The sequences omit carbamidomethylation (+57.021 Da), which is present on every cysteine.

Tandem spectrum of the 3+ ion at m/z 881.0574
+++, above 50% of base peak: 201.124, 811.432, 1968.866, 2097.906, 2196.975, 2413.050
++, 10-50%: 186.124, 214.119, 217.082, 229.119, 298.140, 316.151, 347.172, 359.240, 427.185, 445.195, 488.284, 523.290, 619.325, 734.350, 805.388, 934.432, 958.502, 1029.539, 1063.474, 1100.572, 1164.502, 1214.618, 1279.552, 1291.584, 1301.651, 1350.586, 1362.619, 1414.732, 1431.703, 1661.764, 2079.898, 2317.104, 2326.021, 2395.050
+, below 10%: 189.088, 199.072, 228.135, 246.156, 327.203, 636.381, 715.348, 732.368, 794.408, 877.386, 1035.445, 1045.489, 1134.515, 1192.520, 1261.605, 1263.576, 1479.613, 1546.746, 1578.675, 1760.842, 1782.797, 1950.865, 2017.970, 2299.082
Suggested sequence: DLSEVEGERFEASEEEADMELAR
Conf.: 0.99
Mods: none
Monoisotopic mass: 2640.1497 Da
Bonds covered: 18 of 22
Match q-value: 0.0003
Source protein: ADP-ribose pyrophosphatase (nudF2, A0ABY3ZEH9)
Location: 133-155
Order not shown by the fragments: G7-E8, R9-E11, A22-R23
Peak annotations: y2 at 246.16, y3 at 359.24, y4 at 488.28, y5 at 619.33, y6 at 734.35, y7 at 805.39, y8 at 934.43, y9 at 1063.47, y10 at 1192.52, y11 at 1279.55, y12 at 1350.59, y15 at 1782.80, y17 at 1968.87, y18 at 2097.91, y19 at 2196.98, y20 at 2326.02, y21 at 2413.05, y22++ at 1263.58, b2 at 229.12, b3 at 316.15, b4 at 445.20, b11 at 1291.58, b12 at 1362.62, y17-H2O at 1950.87, y18-H2O at 2079.90, y21-H2O at 2395.05, b3-H2O at 298.14, b4-H2O at 427.19, a2 at 201.12, int SE-CO at 189.09, int SE-H2O at 199.07, int SE at 217.08

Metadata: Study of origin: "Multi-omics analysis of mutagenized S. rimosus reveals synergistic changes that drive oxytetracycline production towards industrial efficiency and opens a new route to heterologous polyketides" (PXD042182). Sample from Streptomyces rimosus subsp. rimosus. The enzyme used for digestion was trypsin. Acquisition instrument: Q Exactive HF. Multiply charged fragments may be listed at their singly charged m/z, since the data were charge-deconvoluted.